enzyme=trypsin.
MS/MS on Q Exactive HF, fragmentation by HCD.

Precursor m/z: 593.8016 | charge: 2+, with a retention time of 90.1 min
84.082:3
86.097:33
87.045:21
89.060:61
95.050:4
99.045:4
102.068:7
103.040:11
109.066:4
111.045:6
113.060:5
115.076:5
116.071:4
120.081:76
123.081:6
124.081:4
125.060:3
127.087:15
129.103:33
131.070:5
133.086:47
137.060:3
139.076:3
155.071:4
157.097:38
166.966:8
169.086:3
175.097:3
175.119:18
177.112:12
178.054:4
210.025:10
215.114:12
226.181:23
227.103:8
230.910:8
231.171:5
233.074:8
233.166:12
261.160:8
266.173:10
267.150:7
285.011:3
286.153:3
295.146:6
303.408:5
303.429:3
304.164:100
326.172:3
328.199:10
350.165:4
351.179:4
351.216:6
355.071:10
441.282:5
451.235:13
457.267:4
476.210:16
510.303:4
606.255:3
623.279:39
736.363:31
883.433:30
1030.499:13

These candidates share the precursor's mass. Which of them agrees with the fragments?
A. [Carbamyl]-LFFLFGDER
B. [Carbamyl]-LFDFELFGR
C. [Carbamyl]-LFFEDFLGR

A, sequence [Carbamyl]-LFFLFGDER. The b and y ion matches total 9 for A, 5 for B and 7 for C.

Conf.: very likely, 90%
Ion assignments: Imm-L/I at 86.097; Imm-F at 120.081; a1 at 129.103; b1 at 157.097; y1 at 175.119; int FL-CO at 233.166; int FL at 261.160; int FF-CO at 267.150; b2-H2O at 286.153; int FF at 295.146; b2 at 304.164; b3 at 451.235; y4 at 476.210; y5-NH3 at 606.255; y5 at 623.279; y6 at 736.363; b7 at 883.433; y8 at 1030.499